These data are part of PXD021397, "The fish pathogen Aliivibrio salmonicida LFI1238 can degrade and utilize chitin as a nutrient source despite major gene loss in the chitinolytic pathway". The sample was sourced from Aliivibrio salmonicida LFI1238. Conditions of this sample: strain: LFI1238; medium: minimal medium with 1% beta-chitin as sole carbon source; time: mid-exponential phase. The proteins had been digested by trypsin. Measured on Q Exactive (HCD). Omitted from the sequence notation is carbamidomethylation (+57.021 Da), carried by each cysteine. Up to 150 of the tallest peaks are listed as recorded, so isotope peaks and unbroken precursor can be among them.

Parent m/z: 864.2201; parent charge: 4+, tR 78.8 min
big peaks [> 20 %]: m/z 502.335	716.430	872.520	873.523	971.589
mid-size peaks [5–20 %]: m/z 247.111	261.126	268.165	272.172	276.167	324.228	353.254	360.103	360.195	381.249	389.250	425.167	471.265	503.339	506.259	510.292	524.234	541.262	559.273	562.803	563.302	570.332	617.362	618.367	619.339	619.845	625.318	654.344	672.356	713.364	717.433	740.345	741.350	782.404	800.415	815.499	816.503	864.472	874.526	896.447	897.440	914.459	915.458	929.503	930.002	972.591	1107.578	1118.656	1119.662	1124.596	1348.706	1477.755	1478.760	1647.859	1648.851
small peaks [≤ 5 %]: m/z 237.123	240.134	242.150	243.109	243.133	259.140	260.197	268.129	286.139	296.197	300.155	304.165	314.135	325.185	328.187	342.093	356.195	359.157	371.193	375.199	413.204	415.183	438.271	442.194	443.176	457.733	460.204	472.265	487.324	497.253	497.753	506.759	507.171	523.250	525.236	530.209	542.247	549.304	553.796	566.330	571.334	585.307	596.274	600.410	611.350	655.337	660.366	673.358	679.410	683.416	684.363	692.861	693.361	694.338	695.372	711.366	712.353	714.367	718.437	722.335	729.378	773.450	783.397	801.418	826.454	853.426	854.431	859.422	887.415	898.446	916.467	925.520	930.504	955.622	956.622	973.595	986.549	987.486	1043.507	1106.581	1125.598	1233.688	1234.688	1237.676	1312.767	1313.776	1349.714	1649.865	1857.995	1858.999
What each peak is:
- 276.167: y2
- 389.250: y3
- 502.335: y4
- 617.362: y5
- 716.430: y6
- 815.499: y7
- 872.520: y8
- 971.589: y9
- 1118.656: y10
- 1233.688: y11
- 1348.706: y12
- 1477.755: y13
- 1647.859: y15
- 1857.995: y17
- 929.503: y17^2+
- 359.157: b3
- 460.204: b4
- 559.273: b5
- 672.356: b6
- 729.378: b7
- 800.415: b8
- 914.459: b9
- 1124.596: b11
- 1237.676: b12
- 259.140: y2-NH3
- 442.194: b4-H2O
- 443.176: b4-NH3
- 541.262: b5-H2O
- 542.247: b5-NH3
- 654.344: b6-H2O
- 711.366: b7-H2O
- 712.353: b7-NH3
- 782.404: b8-H2O
- 896.447: b9-H2O
- 1106.581: b11-H2O
- 1107.578: b11-NH3
- 242.150: internal LGA
- 243.109: internal GAN
- 243.133: internal IE
- 247.111: internal M(ox)V
- 261.126: internal IM(ox)
- 268.165: internal PIG
- 300.155: internal GIE
- 304.165: internal FVG
- 324.228: internal PLI
- 325.185: internal NPL
- 328.187: internal VDL
- 342.093: internal EDD-H2O
- 356.195: internal LGAN
- 360.103: internal EDD
- 360.195: internal IM(ox)V
- 371.193: internal GVVD
- 381.249: internal LPIG
- 415.183: internal GIED
- 438.271: internal NPLI
- 471.265: internal PLIM(ox)
- 507.171: internal EDDF
- 510.292: internal PIGIE
- 570.332: internal PLIM(ox)V
- 625.318: internal PIGIED
- 683.416: internal PLIM(ox)VL
- 472.265: internal PLIM(ox) M+1
- 503.339: y4 M+1
- 571.334: internal PLIM(ox)V M+1
- 618.367: y5 M+1
- 673.358: b6 M+1
- 717.433: y6 M+1
- 718.437: y6 M+2
- 801.418: b8 M+1
- 816.503: y7 M+1
- 873.523: y8 M+1
- 874.526: y8 M+2
- 915.458: b9 M+1
- 916.467: b9 M+2
- 930.002: y17^2+ M+1
- 930.504: y17^2+ M+2
- 972.591: y9 M+1
- 973.595: y9 M+2
- 1119.662: y10 M+1
- 1125.598: b11 M+1
- 1234.688: y11 M+1
- 1349.714: y12 M+1
- 1478.760: y13 M+1
- 1648.851: y15 M+1
- 1649.865: y15 M+2
- 1858.999: y17 M+1
Sequence: QTETVLGANPLIM(ox)VLPIGIEDDFVGVVDLLTR (prob. 99%)
PTMs: oxidation on M13
Formula: C155H257N37O49S
Precursor mass error: +1.1 ppm
Matched intensity: 73%
Backbone bonds with an ion: 23 of 31
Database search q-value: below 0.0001
From protein: Elongation factor G (fusA, B6ENH1)
Location: 147-178
Stretches of unproven order: Q1-E3, P10-L11, M13-L15, P16-I17, G18-I19, T31-R32